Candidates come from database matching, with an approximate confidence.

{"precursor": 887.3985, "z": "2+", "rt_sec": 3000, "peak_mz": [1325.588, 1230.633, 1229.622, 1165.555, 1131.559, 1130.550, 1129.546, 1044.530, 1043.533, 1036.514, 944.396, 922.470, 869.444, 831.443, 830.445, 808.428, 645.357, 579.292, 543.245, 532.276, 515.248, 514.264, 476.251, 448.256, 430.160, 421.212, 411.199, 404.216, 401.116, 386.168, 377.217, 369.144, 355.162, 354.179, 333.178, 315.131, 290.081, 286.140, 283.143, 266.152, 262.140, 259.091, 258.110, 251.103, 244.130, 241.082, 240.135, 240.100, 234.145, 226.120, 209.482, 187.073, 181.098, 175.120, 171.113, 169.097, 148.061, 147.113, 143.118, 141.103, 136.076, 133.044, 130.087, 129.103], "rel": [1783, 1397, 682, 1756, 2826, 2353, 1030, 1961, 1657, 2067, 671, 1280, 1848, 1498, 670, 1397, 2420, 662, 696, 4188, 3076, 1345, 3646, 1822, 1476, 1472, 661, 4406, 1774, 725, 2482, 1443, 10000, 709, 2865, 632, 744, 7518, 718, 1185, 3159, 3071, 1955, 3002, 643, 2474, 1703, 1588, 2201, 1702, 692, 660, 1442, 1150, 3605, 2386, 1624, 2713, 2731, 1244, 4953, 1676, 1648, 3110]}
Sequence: VADYC[Carbamidomethyl]ENNYIQAADK (prob. 0.99)
Monoisotopic mass: 1772.7676 Da
Neutral mass: 1772.782 Da
Fragment matches: 129.103 y1-H2O, 130.087 y1-NH3, 133.044 imm. C(cam), 136.076 imm. Y, 143.118 a2, 147.113 y1, 171.113 b2, 187.073 internal-AD, 244.130 y2-H2O, 258.110 internal-AAD, 262.140 y2, 286.140 b3, 290.081 internal-C[Carbamidomethyl]E, 333.178 y3, 386.168 internal-QAAD, 404.216 y4, 476.251 internal-YIQA, 514.264 y5-H2O, 515.248 y5-NH3, 532.276 y5, 645.357 y6, 808.428 y7, 922.470 y8, 1036.514 y9, 1165.555 y10, 1325.588 y11

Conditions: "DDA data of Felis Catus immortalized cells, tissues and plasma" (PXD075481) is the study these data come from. Taxon: Felis catus. Conditions of this sample: material: brain tissue; health: healthy. Proteolysis: trypsin. The instrument was Q Exactive HF, and the fragmentation method was HCD.